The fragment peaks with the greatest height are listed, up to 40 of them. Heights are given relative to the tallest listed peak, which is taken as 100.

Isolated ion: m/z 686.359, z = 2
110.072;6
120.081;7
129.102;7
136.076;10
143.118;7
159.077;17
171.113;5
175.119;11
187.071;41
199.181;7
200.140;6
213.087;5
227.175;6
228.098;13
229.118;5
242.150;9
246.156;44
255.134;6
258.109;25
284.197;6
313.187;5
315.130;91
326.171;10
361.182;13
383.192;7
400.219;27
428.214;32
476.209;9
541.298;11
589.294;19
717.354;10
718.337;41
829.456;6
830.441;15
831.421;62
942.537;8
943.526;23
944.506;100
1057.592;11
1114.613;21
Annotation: 175.12 [y1] | 242.15 [b2] | 315.13 [internal-QDA] | 400.22 [y3-17] | 428.21 [b4] | 541.30 [b5] | 718.34 [y6] | 831.42 [y7] | 944.51 [y8]
Peptide candidates:
1. LQDAILADDIER (highly likely, 90%)
Modifications: none
Theoretical neutral mass: 1370.7042 Da
Precursor neutral mass: 1370.703 Da
Stretches of unproven order: L1-Q2, D3-A4, A7-E11

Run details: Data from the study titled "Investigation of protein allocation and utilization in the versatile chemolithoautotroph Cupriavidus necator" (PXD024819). The biological material was derived from Cupriavidus necator H16. The sample: strain: H16 (DSM 428); genome: GCA_000009285.2; material: whole cells; setting: chemostat steady state; medium: minimal medium, ammonium limitation (fructose carbon source); dilution rate: 0.25 per hour. Protease used: trypsin. Fragmentation was carried out by HCD, with Q Exactive HF as the instrument.